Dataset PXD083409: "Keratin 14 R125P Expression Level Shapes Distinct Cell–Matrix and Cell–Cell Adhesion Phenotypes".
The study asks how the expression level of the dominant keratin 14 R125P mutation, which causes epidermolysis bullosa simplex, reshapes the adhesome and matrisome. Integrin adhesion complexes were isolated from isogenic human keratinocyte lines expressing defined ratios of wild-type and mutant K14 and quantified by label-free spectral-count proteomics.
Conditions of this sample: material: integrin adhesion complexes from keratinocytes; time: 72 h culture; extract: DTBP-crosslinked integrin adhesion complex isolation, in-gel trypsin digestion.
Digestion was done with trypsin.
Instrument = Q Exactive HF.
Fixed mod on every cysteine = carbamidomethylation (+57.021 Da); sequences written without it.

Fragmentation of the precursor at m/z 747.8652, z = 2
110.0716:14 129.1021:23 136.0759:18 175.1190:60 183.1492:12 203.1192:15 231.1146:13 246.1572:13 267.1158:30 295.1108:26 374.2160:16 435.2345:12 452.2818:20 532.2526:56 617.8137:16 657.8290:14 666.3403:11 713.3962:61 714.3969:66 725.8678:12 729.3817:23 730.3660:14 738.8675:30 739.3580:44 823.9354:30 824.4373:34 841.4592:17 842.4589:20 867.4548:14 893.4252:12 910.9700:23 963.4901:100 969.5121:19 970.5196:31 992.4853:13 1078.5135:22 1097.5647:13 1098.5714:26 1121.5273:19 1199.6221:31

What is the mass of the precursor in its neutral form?
With 1.00728 as the proton mass, (m/z − 1.00728) × 2 = 1493.716 Da.

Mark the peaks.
[(136.0759, "Y immonium"), (175.1190, "y(1)"), (246.1572, "y(2)"), (374.2160, "y(3)"), (532.2526, "b(4)"), (617.8137, "y(10)(2+)"), (657.8290, "y(11)-NH3(2+)"), (666.3403, "y(11)(2+)"), (738.8675, "parent-H2O(2+)"), (739.3580, "parent-NH3(2+)"), (893.4252, "b(7)"), (963.4901, "y(8)"), (992.4853, "b(8)"), (1078.5135, "y(9)"), (1121.5273, "b(9)")]

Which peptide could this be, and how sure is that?
YPRDPYTVEQAR
Match confidence: strong

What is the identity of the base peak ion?
The peak at m/z 963.4901 belongs to y(8), i.e. the last 8 residues (PYTVEQAR), charge 1+.

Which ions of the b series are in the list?
b4, b7, b8 and b9.

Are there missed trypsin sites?
Missed cleavages: 1; C-terminal to R3.

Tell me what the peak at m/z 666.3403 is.
m/z 666.3403: y(11)(2+), the last 11 residues (PRDPYTVEQAR), charge 2+.